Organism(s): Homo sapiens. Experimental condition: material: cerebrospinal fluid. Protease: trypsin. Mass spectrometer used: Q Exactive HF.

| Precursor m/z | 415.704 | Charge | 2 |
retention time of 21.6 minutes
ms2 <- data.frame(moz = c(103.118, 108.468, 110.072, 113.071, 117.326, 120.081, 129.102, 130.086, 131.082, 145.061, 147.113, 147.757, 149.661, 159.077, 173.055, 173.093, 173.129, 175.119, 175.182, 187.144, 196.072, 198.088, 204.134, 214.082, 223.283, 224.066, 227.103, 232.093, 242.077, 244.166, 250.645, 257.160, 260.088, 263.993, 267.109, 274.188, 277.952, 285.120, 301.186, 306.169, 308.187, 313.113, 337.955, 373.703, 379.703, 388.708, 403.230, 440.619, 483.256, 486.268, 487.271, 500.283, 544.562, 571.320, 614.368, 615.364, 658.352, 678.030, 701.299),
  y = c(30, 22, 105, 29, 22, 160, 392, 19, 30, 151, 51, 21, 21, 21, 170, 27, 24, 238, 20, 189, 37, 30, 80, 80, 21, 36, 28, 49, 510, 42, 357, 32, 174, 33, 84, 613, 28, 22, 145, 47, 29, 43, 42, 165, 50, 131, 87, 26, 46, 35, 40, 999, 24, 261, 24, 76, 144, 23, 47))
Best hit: DGSAPEVR
How sure: firm, 99%
Mods: none; Share of listed intensity explained: 61%; Bonds covered: 6 of 7; Protein match: Neurosecretory protein VGF (VGF, O15240); Residues: 53-60; Order taken from the database: D1-G2
Marked peaks:
131.082 internal-SA-28
145.061 a2
159.077 internal-SA
173.055 b2
175.119 y1
227.103 internal-PE
232.093 a3
242.077 b3-18
250.645 y4^2+
257.160 y2-17
260.088 b3
274.188 y2
313.113 b4-18
403.230 y3
483.256 y4-17
500.283 y4
571.320 y5
658.352 y6